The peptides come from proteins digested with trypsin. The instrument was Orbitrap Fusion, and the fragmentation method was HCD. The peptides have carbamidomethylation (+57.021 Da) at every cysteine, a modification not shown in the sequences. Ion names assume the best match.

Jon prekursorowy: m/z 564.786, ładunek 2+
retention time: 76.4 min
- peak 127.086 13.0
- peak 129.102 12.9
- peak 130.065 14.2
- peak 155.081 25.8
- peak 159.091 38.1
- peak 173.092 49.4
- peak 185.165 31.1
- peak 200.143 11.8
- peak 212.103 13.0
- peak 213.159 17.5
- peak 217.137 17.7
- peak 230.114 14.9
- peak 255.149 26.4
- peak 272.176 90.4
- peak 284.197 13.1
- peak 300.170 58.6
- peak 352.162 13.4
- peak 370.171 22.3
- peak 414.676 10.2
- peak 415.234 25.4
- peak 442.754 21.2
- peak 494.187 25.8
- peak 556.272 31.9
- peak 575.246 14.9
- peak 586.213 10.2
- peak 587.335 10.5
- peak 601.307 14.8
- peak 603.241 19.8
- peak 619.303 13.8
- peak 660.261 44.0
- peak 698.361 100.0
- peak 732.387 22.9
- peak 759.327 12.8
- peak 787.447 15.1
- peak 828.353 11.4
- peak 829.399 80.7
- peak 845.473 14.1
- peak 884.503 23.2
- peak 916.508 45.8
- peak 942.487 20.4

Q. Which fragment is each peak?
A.
y4 415.234
y5 601.307
y6 698.361
y7 829.399
y8 942.487
b2 300.170
y1-H2O 129.102
a2 272.176
precursor-NH3++ 556.272
int. GP-CO 127.086
int. GP 155.081
int. PN 212.103
immonium W 159.091

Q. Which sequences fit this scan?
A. WLMPWGPNK
Probability: 99%

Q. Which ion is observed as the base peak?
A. mz=698.361; ion=y6; description=the last 6 residues (PWGPNK), charge 1+

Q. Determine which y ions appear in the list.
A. y4, y5, y6, y7 and y8.

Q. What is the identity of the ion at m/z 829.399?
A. What appears at m/z 829.399 is y7, namely the last 7 residues (MPWGPNK), charge 1+.

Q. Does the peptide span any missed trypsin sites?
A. No missed sites.